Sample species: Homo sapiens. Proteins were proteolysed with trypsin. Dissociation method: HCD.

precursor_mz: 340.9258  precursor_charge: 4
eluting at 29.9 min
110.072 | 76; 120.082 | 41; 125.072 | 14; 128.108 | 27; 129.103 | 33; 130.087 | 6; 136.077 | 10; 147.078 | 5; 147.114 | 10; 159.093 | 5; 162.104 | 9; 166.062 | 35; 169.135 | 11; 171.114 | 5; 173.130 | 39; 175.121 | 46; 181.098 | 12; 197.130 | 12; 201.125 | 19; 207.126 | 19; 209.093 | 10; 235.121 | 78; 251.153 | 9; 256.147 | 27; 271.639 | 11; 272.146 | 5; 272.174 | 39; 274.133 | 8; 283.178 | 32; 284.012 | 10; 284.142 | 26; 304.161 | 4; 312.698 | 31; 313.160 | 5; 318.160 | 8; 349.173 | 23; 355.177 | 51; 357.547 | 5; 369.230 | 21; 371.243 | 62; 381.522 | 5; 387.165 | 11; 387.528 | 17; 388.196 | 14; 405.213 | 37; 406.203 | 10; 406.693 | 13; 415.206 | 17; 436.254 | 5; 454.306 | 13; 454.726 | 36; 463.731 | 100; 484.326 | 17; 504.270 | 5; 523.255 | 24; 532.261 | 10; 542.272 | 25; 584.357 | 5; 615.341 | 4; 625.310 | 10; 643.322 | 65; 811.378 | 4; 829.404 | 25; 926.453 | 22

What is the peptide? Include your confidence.
1. VTPHPWTHTER, probability 99%

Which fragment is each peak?
463.731  y(7)++
235.121  int. PH
110.072  H immonium
643.322  y(5)
355.177  y(8)+++
175.121  y(1)
173.130  a(2)
405.213  y(3)
454.726  y(7)-H2O++
256.147  int. PW-CO
284.142  int. PW
542.272  y(4)
829.404  y(6)
523.255  y(8)-H2O++
926.453  y(7)
201.125  b(2)
207.126  int. PH-CO
387.528  y(9)+++
415.206  y(6)++
406.693  y(6)-NH3++
271.639  y(4)++
406.203  y(6)-H2O++
532.261  y(8)++
625.310  y(5)-H2O
313.160  y(5)-H2O++
159.093  W immonium
304.161  y(2)

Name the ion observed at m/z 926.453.
Ion y(7) is the peak at m/z 926.453: the last 7 residues (PWTHTER), charge 1+.

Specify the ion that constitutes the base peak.
The peak at m/z 463.731 is assigned to y(7)++, which represents the last 7 residues (PWTHTER), charge 2+.